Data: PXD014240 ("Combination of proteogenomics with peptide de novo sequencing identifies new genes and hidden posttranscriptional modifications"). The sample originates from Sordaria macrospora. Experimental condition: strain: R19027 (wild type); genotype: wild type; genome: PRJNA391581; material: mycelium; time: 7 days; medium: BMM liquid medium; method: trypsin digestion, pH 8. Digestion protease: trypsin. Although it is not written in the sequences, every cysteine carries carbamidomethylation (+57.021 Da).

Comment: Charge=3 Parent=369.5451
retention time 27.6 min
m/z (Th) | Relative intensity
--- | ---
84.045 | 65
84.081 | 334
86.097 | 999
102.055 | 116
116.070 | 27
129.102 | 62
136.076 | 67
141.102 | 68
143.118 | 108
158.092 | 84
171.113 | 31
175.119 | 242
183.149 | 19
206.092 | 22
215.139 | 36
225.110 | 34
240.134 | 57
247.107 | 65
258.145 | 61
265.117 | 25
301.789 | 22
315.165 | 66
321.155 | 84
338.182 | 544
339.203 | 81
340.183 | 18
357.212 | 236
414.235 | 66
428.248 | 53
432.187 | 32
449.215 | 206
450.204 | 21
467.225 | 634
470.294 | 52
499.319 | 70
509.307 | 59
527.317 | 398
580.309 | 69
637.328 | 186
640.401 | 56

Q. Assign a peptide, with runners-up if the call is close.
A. KEVLGLEYR, 99%

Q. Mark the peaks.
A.
84.045 Imm-E-H2O
84.081 Imm-K-NH3
86.097 Imm-L/I
102.055 Imm-E
136.076 Imm-Y
143.118 int(LG-CO)
158.092 y1-NH3
171.113 int(LG)
175.119 y1
225.110 y3-H2O++
240.134 b2-H2O
258.145 b2
321.155 y2-NH3
338.182 y2
339.203 b3-H2O
340.183 b3-NH3
357.212 b3
449.215 y3-H2O
467.225 y3
470.294 b4
509.307 b5-H2O
527.317 b5
580.309 y4
637.328 y5
640.401 b6

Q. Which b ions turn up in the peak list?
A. b2, b3, b4, b5 and b6.

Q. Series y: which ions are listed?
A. y1, y2, y3, y4 and y5.

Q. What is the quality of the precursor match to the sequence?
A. m/z calculated: 369.5450. Resulting error: +0.3 ppm.